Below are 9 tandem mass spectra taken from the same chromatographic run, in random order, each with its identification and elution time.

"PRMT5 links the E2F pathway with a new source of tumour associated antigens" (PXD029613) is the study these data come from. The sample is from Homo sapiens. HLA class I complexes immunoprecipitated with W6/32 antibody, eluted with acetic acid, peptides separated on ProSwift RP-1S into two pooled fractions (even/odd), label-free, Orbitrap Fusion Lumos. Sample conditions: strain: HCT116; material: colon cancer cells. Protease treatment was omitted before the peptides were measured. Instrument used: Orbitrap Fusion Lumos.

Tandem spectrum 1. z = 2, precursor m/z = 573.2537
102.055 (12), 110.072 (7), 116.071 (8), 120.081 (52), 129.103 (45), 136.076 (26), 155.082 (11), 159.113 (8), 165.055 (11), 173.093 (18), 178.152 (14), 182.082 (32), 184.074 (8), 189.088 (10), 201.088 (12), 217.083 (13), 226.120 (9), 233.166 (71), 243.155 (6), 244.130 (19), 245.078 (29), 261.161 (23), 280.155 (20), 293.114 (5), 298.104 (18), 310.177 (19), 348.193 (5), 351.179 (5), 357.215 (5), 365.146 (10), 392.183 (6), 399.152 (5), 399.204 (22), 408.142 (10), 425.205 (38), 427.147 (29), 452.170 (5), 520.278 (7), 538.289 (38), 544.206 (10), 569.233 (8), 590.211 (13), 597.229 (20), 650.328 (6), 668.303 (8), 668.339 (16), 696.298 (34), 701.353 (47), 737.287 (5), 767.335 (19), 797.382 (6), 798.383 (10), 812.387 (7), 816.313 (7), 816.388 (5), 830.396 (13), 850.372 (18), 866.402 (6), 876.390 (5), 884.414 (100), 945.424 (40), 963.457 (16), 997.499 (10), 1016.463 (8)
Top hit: EADEYLDKY (prob. 99%)
Marked peaks:
y1	182.082
y2	310.177
y3	425.205
y4	538.289
y5	701.353
y5 2+	351.179
y6	830.396
y7	945.424
y8	1016.463
b2	201.088
y4-H2O	520.278
y6-H2O	812.387
b3-H2O	298.104
b4-H2O	427.147
b5-H2O	590.211
a1	102.055
a2	173.093
internal-LDK	357.215
internal-YLD	392.183
internal-DEY	408.142
imm Y	136.076
tR = 51.7 min

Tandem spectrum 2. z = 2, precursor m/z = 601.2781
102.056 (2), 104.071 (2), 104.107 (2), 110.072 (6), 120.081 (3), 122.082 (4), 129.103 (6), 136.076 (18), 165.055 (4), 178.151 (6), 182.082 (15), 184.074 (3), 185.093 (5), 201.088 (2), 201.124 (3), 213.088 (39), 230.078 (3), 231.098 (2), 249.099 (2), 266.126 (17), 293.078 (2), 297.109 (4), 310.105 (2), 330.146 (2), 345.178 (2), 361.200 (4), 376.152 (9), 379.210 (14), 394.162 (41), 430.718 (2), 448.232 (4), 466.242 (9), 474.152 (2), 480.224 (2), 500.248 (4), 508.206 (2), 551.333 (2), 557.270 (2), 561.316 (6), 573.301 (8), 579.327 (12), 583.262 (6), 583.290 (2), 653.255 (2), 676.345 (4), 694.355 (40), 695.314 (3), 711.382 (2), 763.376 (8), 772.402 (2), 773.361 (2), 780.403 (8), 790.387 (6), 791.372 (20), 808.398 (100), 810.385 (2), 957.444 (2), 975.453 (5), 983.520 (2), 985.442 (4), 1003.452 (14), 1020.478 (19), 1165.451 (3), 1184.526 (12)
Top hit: HQISLDNPDY (prob. 99%)
Marked peaks:
y1	182.082
y2	297.109
y3	394.162
y4	508.206
b2	266.126
b3	379.210
b4	466.242
b5	579.327
b6	694.355
b7	808.398
b9	1020.478
y3-H2O	376.152
b2-NH3	249.099
b3-H2O	361.200
b4-H2O	448.232
b5-H2O	561.316
b6-H2O	676.345
b7-H2O	790.387
b7-NH3	791.372
b9-NH3	1003.452
a5	551.333
a7	780.403
internal-PD-CO	185.093
internal-IS	201.124
internal-PD	213.088
internal-DN	230.078
imm H	110.072
imm Y	136.076
tR = 50.5 min

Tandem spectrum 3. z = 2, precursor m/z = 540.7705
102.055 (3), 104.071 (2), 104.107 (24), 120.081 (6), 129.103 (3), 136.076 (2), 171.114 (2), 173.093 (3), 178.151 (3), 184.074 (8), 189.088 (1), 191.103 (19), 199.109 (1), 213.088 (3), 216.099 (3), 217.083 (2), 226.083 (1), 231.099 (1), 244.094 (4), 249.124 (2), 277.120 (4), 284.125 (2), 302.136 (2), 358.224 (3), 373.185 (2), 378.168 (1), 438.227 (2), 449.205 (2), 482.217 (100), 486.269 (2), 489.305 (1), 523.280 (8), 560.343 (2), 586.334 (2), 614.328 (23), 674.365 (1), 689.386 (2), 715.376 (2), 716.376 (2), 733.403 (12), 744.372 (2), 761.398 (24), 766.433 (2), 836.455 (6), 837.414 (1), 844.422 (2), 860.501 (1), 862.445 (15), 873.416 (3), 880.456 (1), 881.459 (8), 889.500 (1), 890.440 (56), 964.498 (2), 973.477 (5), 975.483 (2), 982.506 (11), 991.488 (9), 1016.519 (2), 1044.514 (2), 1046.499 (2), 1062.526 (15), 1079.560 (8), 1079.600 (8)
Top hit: SERLQFETA (prob. 99%)
Marked peaks:
y2	191.103
b2	217.083
b3	373.185
b4	486.269
b5	614.328
b6	761.398
b7	890.440
b8	991.488
y2-H2O	173.093
y3-H2O	302.136
y4-H2O	449.205
b6-NH3	744.372
b7-NH3	873.416
b8-H2O	973.477
a2	189.088
a5	586.334
a6	733.403
a7	862.445
internal-FET	378.168
imm E	102.055
imm F	120.081
Likely interfering peptide: NEFEATQKL/2 at m/z 540.27, with b2 244.094, y4 489.305, y5 560.343, y6 689.386, y7 836.455
tR = 45.7 min

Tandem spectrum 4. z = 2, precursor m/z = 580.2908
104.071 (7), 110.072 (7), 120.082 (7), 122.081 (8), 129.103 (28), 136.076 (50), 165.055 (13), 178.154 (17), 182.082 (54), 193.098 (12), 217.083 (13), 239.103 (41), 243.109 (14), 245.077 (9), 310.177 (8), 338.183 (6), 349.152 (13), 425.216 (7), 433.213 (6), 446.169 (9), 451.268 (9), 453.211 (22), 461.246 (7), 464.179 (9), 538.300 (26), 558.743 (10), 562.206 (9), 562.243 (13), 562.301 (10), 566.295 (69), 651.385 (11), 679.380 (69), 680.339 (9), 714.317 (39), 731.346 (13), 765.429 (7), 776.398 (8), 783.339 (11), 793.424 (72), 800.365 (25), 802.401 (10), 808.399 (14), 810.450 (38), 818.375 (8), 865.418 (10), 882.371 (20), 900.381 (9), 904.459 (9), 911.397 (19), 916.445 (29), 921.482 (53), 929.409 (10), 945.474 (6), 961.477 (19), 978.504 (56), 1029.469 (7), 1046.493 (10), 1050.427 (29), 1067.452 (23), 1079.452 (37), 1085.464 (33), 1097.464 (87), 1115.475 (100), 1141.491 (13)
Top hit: LSDHLINQGY (prob. 99%)
Marked peaks:
y1	182.082
y2	239.103
y9	1046.493
b4	453.211
b5	566.295
b6	679.380
b7	793.424
b8	921.482
b8 2+	461.246
b9	978.504
y3-H2O	349.152
y4-NH3	464.179
y9-NH3	1029.469
b7-NH3	776.398
b8-NH3	904.459
b9-NH3	961.477
a4	425.216
a5	538.300
a6	651.385
a7	765.429
imm H	110.072
imm Y	136.076
tR = 51.4 min

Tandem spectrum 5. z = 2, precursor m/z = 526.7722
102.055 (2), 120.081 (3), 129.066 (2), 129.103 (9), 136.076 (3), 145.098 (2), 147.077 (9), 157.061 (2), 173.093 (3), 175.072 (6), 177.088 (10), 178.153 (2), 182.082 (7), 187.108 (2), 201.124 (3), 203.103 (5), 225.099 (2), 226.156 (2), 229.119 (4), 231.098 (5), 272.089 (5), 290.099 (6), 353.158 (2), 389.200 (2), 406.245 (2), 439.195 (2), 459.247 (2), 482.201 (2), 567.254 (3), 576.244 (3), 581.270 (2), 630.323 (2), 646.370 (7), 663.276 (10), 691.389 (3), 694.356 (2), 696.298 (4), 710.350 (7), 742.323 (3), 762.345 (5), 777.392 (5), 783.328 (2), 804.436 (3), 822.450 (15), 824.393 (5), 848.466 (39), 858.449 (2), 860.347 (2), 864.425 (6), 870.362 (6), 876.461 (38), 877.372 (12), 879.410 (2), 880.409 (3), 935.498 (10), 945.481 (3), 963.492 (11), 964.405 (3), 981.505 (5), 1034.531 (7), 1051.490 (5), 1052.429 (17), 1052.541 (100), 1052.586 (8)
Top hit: TEKRDFVSA (prob. 99%)
Marked peaks:
y2	177.088
y6	694.356
y7	822.450
b2	231.098
b5	630.323
b6	777.392
b6 2+	389.200
b7	876.461
b8	963.492
y7-H2O	804.436
b7-H2O	858.449
b8-H2O	945.481
a2	203.103
a7	848.466
a8	935.498
p	1052.541
imm E	102.055
imm F	120.081
Likely interfering peptide: SSDVSHQEY/2 at m/z 526.22, with b2 175.072, y1 182.082, b3 290.099, y4 576.244, y5 663.276, y6 762.345, b8 870.362, y7 877.372, y8 964.405
tR = 30.0 min

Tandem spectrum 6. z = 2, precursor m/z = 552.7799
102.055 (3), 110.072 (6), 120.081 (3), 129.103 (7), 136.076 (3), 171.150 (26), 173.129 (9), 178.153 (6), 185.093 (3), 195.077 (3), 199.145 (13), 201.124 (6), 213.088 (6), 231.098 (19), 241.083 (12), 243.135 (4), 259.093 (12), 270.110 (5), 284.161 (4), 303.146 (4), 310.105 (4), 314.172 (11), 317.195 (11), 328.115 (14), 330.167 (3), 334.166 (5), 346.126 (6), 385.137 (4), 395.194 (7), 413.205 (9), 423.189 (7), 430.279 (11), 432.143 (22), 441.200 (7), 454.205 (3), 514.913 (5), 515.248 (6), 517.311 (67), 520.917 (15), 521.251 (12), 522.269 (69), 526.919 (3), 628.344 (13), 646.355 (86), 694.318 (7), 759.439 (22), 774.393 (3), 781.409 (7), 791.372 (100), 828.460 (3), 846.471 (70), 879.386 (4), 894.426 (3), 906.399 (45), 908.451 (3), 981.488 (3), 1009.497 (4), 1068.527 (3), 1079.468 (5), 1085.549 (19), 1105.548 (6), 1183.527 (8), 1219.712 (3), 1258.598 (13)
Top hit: EESLESIRAA (prob. 99%)
Marked peaks:
y3	317.195
y4	430.279
y5	517.311
y6	646.355
y7	759.439
y8	846.471
b2	259.093
b3	346.126
y6-H2O	628.344
y8-H2O	828.460
b2-H2O	241.083
b3-H2O	328.115
b4-H2O	441.200
a1	102.055
a2	231.098
internal-ESL	330.167
tR = 47.6 min

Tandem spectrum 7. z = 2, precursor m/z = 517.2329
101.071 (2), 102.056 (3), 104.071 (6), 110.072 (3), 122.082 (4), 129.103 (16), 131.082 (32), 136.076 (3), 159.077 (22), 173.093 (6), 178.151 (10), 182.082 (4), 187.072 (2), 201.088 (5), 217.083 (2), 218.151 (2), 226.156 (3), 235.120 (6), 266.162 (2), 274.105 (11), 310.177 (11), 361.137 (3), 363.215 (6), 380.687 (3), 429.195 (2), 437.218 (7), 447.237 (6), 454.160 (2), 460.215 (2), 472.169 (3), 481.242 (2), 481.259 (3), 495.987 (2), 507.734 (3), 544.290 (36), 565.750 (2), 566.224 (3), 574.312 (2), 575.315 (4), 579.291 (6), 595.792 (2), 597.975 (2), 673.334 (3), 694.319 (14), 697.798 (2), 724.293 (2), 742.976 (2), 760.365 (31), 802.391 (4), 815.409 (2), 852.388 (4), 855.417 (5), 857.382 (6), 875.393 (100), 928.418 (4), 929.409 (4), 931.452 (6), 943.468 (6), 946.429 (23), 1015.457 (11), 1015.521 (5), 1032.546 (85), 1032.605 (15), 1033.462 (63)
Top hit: SADSEPHKY (prob. 99%)
Marked peaks:
y1	182.082
y2	310.177
y3	447.237
y4	544.290
y5	673.334
y6	760.365
y6 2+	380.687
y7	875.393
y8	946.429
b2	159.077
b3	274.105
b4	361.137
b7	724.293
b8	852.388
y7-H2O	857.382
y7-H2O 2+	429.195
y8-H2O	928.418
y8-NH3	929.409
b5-H2O	472.169
a2	131.082
p	1033.462
internal-AD	187.072
internal-SE	217.083
internal-PH	235.120
internal-HK	266.162
internal-PHK	363.215
imm E	102.056
imm H	110.072
imm Y	136.076
tR = 23.6 min

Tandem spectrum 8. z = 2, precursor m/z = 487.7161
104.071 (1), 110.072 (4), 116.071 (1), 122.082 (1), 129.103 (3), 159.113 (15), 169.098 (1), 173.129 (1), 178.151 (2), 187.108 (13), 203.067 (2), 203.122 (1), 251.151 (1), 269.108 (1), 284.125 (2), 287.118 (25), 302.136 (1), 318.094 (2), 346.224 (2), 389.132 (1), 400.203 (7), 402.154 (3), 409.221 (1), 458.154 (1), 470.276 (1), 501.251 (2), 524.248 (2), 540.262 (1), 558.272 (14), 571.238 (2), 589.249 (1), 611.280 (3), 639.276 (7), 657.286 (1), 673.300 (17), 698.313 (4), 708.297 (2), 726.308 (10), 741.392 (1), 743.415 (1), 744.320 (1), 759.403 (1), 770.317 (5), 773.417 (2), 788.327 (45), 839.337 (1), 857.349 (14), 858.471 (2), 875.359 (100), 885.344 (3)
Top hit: VSDDGTLHM (prob. 99%)
Marked peaks:
y2	287.118
y3	400.203
y4	501.251
y5	558.272
y6	673.300
y7	788.327
y8	875.359
b2	187.108
b3	302.136
y2-H2O	269.108
y5-H2O	540.262
y7-H2O	770.317
y8-H2O	857.349
b2-H2O	169.098
b3-H2O	284.125
a2	159.113
internal-SD	203.067
internal-LH	251.151
internal-SDD	318.094
internal-DDGT	389.132
internal-GTLH	409.221
imm H	110.072
tR = 45.5 min

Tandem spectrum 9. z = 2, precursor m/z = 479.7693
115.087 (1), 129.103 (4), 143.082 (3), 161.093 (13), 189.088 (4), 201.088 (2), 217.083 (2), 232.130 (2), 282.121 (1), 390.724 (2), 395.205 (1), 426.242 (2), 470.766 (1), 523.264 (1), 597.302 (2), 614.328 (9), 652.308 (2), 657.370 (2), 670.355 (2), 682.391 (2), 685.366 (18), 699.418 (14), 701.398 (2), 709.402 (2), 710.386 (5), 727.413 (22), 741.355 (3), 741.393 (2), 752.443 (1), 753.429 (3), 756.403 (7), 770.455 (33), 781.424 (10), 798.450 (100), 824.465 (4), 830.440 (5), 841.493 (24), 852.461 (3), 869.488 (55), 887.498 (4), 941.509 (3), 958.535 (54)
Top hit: KERAELAAA (prob. 99%)
Marked peaks:
y2	161.093
y3	232.130
y7	701.398
y8	830.440
b5	614.328
b6	727.413
b7	798.450
b8	869.488
y2-H2O	143.082
b5-NH3	597.302
b6-H2O	709.402
b6-NH3	710.386
b7-NH3	781.424
b7-H2O 2+	390.724
b8-NH3	852.461
b8-H2O 2+	426.242
a6	699.418
a7	770.455
a8	841.493
p-H2O 2+	470.766
p	958.535
internal-AE	201.088
tR = 26.6 min